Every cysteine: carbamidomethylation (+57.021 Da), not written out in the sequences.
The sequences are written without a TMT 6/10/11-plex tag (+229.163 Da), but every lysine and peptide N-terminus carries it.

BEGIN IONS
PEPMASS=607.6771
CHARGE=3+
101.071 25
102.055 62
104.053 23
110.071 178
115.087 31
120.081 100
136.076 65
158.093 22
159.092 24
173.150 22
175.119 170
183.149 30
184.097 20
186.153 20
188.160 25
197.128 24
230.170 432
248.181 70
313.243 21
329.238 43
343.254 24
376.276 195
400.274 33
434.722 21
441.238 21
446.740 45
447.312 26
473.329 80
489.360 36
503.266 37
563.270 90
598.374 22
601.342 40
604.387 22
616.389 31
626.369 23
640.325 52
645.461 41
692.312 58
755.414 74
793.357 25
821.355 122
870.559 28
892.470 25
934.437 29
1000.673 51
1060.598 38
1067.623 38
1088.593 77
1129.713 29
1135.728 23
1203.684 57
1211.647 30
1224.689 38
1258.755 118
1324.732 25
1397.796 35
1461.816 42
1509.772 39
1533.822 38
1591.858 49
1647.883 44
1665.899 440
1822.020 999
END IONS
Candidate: MSDEEILEKLR [99%]
Theoretical neutral mass: 1820.0119 Da
Matched intensity: 28%
Bond coverage: 7 of 10
Protein: Serine/threonine-protein kinase PAK 1 (PAK1, Q13153)
Protein positions: 248-258
Observed mass: 1820.009 Da
Peak annotations:
102.055 → Imm-E
104.053 → Imm-M
158.093 → y1-NH3
175.119 → y1
230.170 → cleaved tag
563.270 → b3
645.461 → y3
692.312 → b4
793.357 → a5
821.355 → b5
870.559 → y5-NH3
934.437 → b6
1000.673 → y6
1129.713 → y7
1258.755 → y8
1533.822 → b9

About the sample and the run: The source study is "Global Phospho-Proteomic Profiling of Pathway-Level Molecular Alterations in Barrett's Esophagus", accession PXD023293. Sample organism: Homo sapiens. Experimental condition: material: esophageal biopsy; multiplexed: Barrett's esophagus, paired adjacent normal and non-Barrett's control biopsies. The proteins underwent trypsin digestion. MS used: Q Exactive HF-X. Fragment peaks have been charge-reduced to 1+ wherever their charge could be determined.